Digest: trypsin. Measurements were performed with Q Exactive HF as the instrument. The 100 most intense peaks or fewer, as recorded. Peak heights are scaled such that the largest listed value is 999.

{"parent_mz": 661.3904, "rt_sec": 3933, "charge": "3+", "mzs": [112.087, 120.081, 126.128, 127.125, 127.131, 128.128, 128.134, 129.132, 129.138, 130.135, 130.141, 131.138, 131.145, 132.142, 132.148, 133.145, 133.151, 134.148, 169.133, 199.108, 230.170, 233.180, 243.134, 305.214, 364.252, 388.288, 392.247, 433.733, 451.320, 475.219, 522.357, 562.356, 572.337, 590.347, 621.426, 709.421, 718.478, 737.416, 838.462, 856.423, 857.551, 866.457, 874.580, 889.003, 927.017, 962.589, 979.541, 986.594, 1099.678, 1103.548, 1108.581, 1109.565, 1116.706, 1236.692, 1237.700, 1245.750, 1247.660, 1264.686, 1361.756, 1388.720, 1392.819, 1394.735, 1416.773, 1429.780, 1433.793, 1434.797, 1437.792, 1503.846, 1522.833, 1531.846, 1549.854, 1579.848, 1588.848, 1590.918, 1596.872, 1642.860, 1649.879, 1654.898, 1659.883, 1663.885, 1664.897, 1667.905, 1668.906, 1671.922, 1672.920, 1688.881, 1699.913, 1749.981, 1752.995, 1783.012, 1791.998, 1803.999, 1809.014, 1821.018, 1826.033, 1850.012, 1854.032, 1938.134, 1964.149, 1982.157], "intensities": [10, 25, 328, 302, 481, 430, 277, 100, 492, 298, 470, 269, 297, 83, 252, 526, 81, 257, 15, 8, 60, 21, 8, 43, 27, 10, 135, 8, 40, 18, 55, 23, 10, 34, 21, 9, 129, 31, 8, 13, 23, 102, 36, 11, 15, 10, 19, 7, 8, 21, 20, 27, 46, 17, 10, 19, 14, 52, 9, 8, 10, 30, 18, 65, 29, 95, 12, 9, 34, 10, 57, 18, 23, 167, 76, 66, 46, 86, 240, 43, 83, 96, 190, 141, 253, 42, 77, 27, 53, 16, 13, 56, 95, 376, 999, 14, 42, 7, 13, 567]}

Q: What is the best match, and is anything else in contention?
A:
1) [+304.2071]-SPTFELERPVAK[+304.2071] - firm, 99%

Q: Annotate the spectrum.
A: R-NH3 immonium = 112.087, F immonium = 120.081, tag reporter = 126.128, tag reporter = 127.125, tag reporter = 127.131, tag reporter = 128.128, tag reporter = 128.134, tag reporter = 129.132, tag reporter = 129.138, tag reporter = 130.135, tag reporter = 130.141, tag reporter = 131.138, tag reporter = 131.145, tag reporter = 132.142, tag reporter = 132.148, tag reporter = 133.145, tag reporter = 133.151, tag reporter = 134.148, cleaved tag = 305.214, a1 = 364.252, b1 = 392.247, y1 = 451.320, y2 = 522.357, a3 = 562.356, b3-H2O = 572.337, b3 = 590.347, y3 = 621.426, a4 = 709.421, y4 = 718.478, b4 = 737.416, a5 = 838.462, y5-NH3 = 857.551, b5 = 866.457, y5 = 874.580, b6 = 979.541, y6-NH3 = 986.594, y7-NH3 = 1099.678, b7 = 1108.581, y7 = 1116.706, a8 = 1236.692, a8 isotope = 1237.700, y8 = 1245.750, b8-NH3 = 1247.660, b8 = 1264.686, y9 = 1392.819, a11 = 1503.846, b11 = 1531.846, y11 = 1590.918, precursor = 1982.157

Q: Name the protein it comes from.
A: Secernin 3 (Scrn3, A0A0G2K189), residues 324 to 335.

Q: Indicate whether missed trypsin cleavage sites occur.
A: Missed cleavages: none.

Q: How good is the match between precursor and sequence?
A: The mass error is 0.0 ppm, as the calculated m/z is 661.3904.